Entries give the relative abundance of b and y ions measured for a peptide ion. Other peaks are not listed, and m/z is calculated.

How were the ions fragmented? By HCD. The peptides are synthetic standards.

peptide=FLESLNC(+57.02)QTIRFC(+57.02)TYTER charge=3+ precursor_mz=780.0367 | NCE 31
175.12 19 y1
261.16 31 b2
304.16 2 y2
390.20 4 b3
405.21 2 y3
477.23 1 b4
566.76 7 y8 2+
568.27 1 y4
623.31 5 y9 2+
669.32 3 y5
673.83 6 y10 2+
737.86 8 y11 2+
817.87 16 y12 2+
829.35 5 y6
874.90 42 y13 2+
931.44 19 y14 2+
967.45 2 b15 2+
974.95 67 y15 2+
976.42 6 y7
1017.97 4 b16 2+
1039.48 100 y16 2+
1096.02 10 y17 2+

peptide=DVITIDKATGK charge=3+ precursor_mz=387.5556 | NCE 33
147.11 84 y1
204.13 21 y2
215.10 25 b2
305.18 38 y3
310.17 9 y6 2+
366.72 14 y7 2+
376.22 44 y4
417.24 32 y8 2+
504.31 41 y5
619.34 100 y6
732.43 51 y7
833.47 42 y8

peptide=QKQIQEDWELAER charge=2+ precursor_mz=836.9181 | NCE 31
175.12 41 y1
257.16 28 b2
304.16 16 y2
375.20 31 y3
385.22 64 b3
488.28 48 y4
498.30 13 b4
617.33 25 y5
626.36 4 b5
772.89 18 y12 2+
803.40 95 y6
870.43 3 b7
918.43 53 y7
1047.47 72 y8
1175.53 100 y9
1185.55 2 b9
1288.62 79 y10
1416.68 59 y11

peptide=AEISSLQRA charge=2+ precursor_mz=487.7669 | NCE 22
201.09 66 b2
246.16 6 y2
314.17 23 b3
331.19 2 y6 2+
374.21 14 y3
387.73 42 y7 2+
401.20 9 b4
443.24 9 b8 2+
452.25 3 y8 2+
487.30 22 y4
574.33 32 y5
601.32 3 b6
661.36 100 y6
729.38 2 b7
774.45 64 y7
903.49 1 y8

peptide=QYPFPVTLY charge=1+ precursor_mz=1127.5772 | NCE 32
182.08 5 y1
292.13 21 b2
295.17 3 y2
389.18 29 b3
396.21 14 y3
495.28 3 y4
536.25 7 b4
592.33 100 y5
633.30 3 b5
732.37 4 b6
739.40 8 y6
833.42 2 b7
836.46 30 y7
946.50 7 b8
999.52 4 y8

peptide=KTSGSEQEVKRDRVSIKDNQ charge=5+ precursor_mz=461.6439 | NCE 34
147.08 72 y1
230.15 8 b2
261.12 6 y2
317.18 11 b3
374.20 49 b4
461.24 73 b5
480.27 14 y8 2+
486.61 27 y12 3+
529.63 74 y13 3+
534.28 9 b14 3+
537.77 21 b10 2+
537.78 21 y9 2+
572.31 100 y14 3+
590.28 15 b6
615.33 36 y15 3+
644.34 12 y16 3+
663.34 16 y17 3+
793.93 7 y13 2+

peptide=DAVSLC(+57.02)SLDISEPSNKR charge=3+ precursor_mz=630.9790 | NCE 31
175.12 11 y1
187.07 67 b2
286.14 24 b3
301.17 2 y5 2+
303.21 3 y2
373.17 9 b4
409.21 3 y7 2+
465.75 4 y8 2+
504.29 2 y4
523.27 5 y9 2+
579.81 7 y10 2+
601.34 48 y5
623.33 21 y11 2+
703.34 58 y12 2+
730.38 11 y6
759.88 29 y13 2+
803.40 100 y14 2+
817.42 55 y7
852.93 22 y15 2+
930.50 17 y8
1045.53 24 y9
1158.61 7 y10
1245.64 10 y11
1405.67 4 y12

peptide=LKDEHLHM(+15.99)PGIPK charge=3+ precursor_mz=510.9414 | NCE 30
147.11 26 y1
242.19 19 b2
244.17 100 y2
256.17 2 y5 2+
312.16 2 b5 2+
357.21 2 b3
398.21 7 y7 2+
414.27 2 y4
437.23 10 b7 2+
454.75 11 y8 2+
523.28 9 y9 2+
587.79 36 b10 2+
623.31 11 b5
644.33 22 b11 2+
645.32 62 y11 2+
658.36 15 y6
709.37 34 y12 2+
736.40 3 b6
795.42 7 y7
908.50 3 y8
1020.49 2 b8
1174.57 6 b10
1174.60 6 y10

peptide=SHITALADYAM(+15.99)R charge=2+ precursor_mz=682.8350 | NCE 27
175.12 2 y1
225.10 100 b2
322.15 1 y2
338.18 57 b3
393.19 2 y3
439.23 13 b4
510.27 13 b5
522.26 1 b10 2+
556.25 10 y4
570.79 1 y10 2+
623.35 12 b6
639.32 6 y11 2+
671.28 8 y5
694.39 5 b7
742.32 20 y6
809.42 3 b8
855.40 17 y7
926.44 16 y8
972.48 1 b9
1027.49 47 y9
1043.52 1 b10
1140.57 28 y10
1190.55 1 b11